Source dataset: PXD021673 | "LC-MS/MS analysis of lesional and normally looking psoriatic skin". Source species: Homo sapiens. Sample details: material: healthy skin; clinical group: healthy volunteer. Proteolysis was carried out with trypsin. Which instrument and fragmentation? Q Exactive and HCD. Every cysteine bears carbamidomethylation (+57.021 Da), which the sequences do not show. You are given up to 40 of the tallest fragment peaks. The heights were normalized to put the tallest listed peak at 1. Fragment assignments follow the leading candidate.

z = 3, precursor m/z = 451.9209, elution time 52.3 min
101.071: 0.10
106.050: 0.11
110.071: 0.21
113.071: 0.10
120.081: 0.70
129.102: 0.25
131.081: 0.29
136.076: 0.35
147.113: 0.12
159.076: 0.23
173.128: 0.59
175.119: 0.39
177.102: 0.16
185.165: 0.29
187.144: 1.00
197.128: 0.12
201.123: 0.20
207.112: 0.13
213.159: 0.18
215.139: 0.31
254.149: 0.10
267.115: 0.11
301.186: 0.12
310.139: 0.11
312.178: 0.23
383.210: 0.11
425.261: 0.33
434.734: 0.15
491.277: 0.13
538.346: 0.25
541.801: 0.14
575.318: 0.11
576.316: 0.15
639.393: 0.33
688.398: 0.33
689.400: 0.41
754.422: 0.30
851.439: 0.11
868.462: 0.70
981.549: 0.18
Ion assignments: imm(H) 110.07, a2 131.08, b2 159.08, y1 175.12, b3-H2O 254.15, y2 312.18, y3 425.26, y7++ 434.73, y8++ 491.28, y4 538.35, y9++ 541.80, y5 639.39, y6 754.42, y7-NH3 851.44, y7 868.46, y8 981.55
Candidates:
1. ASLTLNDTLLHR: almost certain
PTMs: none; Monoisotopic mass: 1352.7412 Da; Precursor error: -0.3 ppm; Matched intensity: 40%; Backbone bonds with an ion: 10 of 11; Source protein: Calpain-1 catalytic subunit (CAPN1, P07384); Location: 122-133; Cleavage: one end was not made by the enzyme; Order not shown by the fragments: A1-S2